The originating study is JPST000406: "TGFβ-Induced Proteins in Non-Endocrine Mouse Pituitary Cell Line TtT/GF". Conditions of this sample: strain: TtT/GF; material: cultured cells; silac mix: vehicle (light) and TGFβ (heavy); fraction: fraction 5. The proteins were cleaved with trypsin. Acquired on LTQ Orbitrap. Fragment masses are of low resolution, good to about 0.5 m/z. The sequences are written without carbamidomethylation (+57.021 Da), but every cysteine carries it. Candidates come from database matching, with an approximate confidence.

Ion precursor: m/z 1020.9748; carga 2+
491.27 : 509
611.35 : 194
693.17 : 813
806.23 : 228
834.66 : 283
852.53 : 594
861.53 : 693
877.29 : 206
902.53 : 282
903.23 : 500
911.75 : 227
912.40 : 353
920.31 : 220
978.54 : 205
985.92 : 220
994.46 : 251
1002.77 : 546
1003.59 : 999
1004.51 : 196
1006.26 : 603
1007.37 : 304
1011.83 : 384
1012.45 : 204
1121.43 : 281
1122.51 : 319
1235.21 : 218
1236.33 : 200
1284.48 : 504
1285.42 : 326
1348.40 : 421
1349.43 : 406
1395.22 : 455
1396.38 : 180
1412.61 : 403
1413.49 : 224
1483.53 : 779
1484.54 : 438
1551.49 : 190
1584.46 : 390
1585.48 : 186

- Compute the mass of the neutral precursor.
  In daltons, 2039.935, from (m/z − 1.00728) × 2.

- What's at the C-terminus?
  Arginine (R).

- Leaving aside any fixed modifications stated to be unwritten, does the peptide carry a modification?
  Yes. To be listed: a heavy SILAC label on R17.

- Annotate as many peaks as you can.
  m/z 491.27: y3 +YFR[Label:13C(6)]
m/z 693.17: y5 +SD
m/z 806.23: y6 +I
m/z 877.29: y7 +A
m/z 1006.26: y8 +E
m/z 1121.43: y9 +D
m/z 1284.48: y10 +Y
m/z 1412.61: y11 +Q
m/z 1483.53: y12 +A
m/z 1584.46: y13 +T
m/z 861.53: y14^2 +H
m/z 911.75: y15^2 +T
m/z 985.92: y16^2 +F
m/z 920.31: b8
m/z 1235.21: b11 +DEA
m/z 1348.40: b12 +I
m/z 611.35: b6-18
m/z 1011.83: parent-18^2
m/z 1007.37: y8+i
m/z 1236.33: b11+i
m/z 1285.42: y10+i
m/z 1349.43: b12+i
m/z 1413.49: y11+i
m/z 1484.54: y12+i
m/z 1585.48: y13+i

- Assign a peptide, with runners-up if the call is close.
  AFTHTAQYDEAISDYFR[Label:13C(6)]
Certainty: confident